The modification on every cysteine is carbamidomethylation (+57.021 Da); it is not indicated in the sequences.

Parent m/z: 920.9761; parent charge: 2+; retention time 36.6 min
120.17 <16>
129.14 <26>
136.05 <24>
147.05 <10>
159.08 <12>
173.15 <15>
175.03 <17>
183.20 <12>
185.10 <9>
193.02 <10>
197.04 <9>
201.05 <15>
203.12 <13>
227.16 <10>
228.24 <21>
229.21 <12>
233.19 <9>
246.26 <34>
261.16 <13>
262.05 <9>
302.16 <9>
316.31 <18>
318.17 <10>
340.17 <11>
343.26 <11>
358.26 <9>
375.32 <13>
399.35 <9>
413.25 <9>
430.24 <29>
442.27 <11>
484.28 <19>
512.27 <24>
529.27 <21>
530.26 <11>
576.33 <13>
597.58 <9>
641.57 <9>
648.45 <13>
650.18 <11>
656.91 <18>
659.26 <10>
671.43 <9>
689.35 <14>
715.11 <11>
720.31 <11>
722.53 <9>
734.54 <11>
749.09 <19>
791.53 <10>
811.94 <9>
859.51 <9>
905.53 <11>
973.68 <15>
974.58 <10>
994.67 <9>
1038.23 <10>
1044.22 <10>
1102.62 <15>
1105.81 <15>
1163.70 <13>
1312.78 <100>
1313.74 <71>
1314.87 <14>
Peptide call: SDLNVPIENGIIQSDAR
P(correct): 99%
Mods: none
Explained intensity: 47%
From protein: Phosphoglycerate kinase (pgk, P57525)
Measured neutral mass: 1839.938 Da
Labelled peaks:
m/z 1312.78: y12
m/z 1313.74: y12 isotope
m/z 246.26: y2
m/z 430.24: b4
m/z 512.27: b5-NH3
m/z 529.27: b5
m/z 228.24: y2-H2O
m/z 316.31: b3
m/z 656.91: y12++
m/z 1102.62: y10
m/z 973.68: y9
m/z 689.35: y6
m/z 576.33: y5
m/z 203.12: b2
m/z 343.26: y3-H2O
m/z 974.58: y9 isotope
m/z 185.10: b2-H2O
m/z 859.51: y8
m/z 413.25: b4-NH3
m/z 722.53: b7-NH3
m/z 671.43: y6-H2O

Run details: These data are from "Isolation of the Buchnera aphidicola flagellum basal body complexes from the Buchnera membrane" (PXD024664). The sample analysed here came from Buchnera aphidicola str. APS (Acyrthosiphon pisum). Sample conditions: strain: APS (symbiont of Acyrthosiphon pisum); material: Buchnera cells isolated from pea aphids; host: Acyrthosiphon pisum line LSR1, 4th instar. Digestion: trypsin. The measurements were made on Orbitrap Fusion. Fragment m/z values are accurate only to about 0.5.